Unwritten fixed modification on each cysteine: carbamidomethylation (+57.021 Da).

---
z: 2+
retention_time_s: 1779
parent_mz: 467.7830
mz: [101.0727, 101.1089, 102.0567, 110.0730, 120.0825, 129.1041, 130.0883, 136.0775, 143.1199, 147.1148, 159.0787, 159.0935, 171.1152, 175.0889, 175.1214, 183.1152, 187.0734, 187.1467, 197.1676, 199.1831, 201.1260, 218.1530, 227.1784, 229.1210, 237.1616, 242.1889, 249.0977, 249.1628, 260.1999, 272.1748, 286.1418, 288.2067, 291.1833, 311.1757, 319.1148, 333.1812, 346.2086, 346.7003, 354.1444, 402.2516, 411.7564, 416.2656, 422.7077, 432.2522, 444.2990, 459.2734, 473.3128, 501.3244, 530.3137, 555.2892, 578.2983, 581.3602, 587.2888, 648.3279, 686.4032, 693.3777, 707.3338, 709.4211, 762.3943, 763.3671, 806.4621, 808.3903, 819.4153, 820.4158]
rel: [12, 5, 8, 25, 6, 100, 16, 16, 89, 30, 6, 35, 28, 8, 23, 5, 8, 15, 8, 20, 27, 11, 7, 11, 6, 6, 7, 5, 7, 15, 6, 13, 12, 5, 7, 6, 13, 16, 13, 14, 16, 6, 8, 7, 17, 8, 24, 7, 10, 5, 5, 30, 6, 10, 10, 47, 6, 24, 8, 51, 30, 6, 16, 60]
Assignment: KLYNGALR
Estimated confidence: strong
Modified residues: none
Molecular formula: C42H71N13O11
Precursor error: +12.7 ppm
Intensity explained: 15%
Bonds covered: 6 of 7
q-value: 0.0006
Residues the ladder does not order: G5-A6
Ions assigned:
* 175.1214 = y(1)
* 288.2067 = y(2)
* 416.2656 = y(4)
* 530.3137 = y(5)
* 693.3777 = y(6)
* 806.4621 = y(7)
* 242.1889 = b(2)
* 101.1089 = a(1)
* 459.2734 = precursor-NH3++
* 136.0775 = Y immonium

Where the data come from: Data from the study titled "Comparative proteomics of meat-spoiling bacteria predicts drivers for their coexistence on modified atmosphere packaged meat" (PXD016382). Experimental condition: material: bacterial cells; medium: meat simulation medium; time: exponential growth phase. Protease used: trypsin. Data were collected with HCD fragmentation on Q Exactive HF-X.